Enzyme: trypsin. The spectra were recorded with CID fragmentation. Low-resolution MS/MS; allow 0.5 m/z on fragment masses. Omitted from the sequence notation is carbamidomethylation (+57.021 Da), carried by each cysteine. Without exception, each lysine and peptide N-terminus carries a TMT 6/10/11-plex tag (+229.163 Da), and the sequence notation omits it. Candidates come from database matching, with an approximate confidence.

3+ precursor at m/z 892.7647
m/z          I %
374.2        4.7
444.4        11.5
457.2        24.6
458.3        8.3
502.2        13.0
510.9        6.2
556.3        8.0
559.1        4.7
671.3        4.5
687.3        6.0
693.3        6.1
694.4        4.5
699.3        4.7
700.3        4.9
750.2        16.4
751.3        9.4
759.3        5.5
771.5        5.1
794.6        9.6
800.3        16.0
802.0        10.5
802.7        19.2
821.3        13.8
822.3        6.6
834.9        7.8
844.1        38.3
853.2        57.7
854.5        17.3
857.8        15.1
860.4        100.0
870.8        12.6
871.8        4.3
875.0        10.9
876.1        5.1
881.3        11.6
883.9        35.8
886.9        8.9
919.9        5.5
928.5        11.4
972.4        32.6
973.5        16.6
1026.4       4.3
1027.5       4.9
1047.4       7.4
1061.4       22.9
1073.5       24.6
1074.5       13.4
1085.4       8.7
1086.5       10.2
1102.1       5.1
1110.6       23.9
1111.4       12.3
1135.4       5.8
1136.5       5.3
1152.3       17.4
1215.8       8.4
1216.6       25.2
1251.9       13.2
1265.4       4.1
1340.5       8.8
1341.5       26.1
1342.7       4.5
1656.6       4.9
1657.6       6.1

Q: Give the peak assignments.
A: y3 +QAR at 374.2, y4 +T[-18.0106] at 457.2, y5 +V at 556.3, y6 +H at 693.3, y7 +G at 750.2, y8 +A at 821.3, y10²⁺ +QA at 510.9, y11 +D at 1135.4, y15²⁺ at 802.7, y16²⁺ +T at 853.2, b3 +AEE at 559.1, b5 +AG at 687.3, b6 +I at 800.3, b8 +GD at 972.4, b9 +T at 1073.5, b13²⁺ at 771.5, b14 +D at 1656.6, b16²⁺ +QA at 928.5, b19²⁺ +AGH at 1061.4, b20²⁺ +V at 1110.6, b21²⁺ +T[-18.0106] at 1152.3, b23²⁺ +QA at 1251.9, y16-H2O²⁺ at 844.1, b15-H2O²⁺ at 883.9, prec-H2O³⁺ at 886.9, y4 isotope at 458.3, y7 isotope at 751.3, y8 isotope at 822.3, b8 isotope at 973.5, b9 isotope at 1074.5, b14 isotope at 1657.6

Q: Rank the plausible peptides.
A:
- AEEAGIGDTPNQEDQAAGHVT[-18.0106]QAR 90%

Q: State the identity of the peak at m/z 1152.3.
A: The peak at m/z 1152.3 is the ion b21²⁺, which here means the first 21 residues (AEEAGIGDTPNQEDQAAGHVT), charge 2+.